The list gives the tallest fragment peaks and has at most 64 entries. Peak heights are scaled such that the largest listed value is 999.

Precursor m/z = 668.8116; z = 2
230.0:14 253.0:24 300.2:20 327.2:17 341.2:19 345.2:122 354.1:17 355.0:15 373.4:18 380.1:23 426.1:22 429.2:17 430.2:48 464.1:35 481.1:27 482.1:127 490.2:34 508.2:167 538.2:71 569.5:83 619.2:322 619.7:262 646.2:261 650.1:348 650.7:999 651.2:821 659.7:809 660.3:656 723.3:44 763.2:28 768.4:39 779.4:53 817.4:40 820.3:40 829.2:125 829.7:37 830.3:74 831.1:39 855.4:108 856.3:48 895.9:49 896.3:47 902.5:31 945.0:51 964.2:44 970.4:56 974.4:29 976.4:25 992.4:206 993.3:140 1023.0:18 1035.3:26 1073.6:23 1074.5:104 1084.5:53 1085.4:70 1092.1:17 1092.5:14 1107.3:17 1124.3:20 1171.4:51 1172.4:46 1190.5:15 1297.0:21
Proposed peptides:
1. (+27.99)-HSNDSIFYPTK	85%
Mods: formylation on the N-terminus
Chemical formula: C60H85N15O20
Calculated monoisotopic mass: 1335.6095 Da
Matched intensity: 30%
Cleavages seen: 8 of 10
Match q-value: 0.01
Source protein: General transcription and DNA repair factor IIH subunit TFB2 (TFB2, Q02939)
Position in protein: 263-273
Organism: Saccharomyces cerevisiae
Neutral mass: 1335.609 Da
Marked peaks:
p-18^2+: 659.7
b8: 992.4
y4: 508.2
b8 13C: 993.3
b4: 482.1
b7: 829.2
y3: 345.2
y7: 855.4
y8: 970.4
y9: 1084.5
y10: 1171.4
y7 13C: 856.3
y6: 768.4
b4-18: 464.1
y4-18: 490.2
b8-18: 974.4
b2: 253.0
b10: 1190.5

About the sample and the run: Sample from Saccharomyces cerevisiae. Recorded for this sample: material: Rad3-protein A immunoprecipitate (TFIIH) from whole-cell extract; medium: CSM minus leucine; extract: IgG pull-down, TEV elution, trypsin digest. Protease: trypsin. Instrument of acquisition: Orbitrap Eclipse. Fragment tolerance: 0.5 m/z.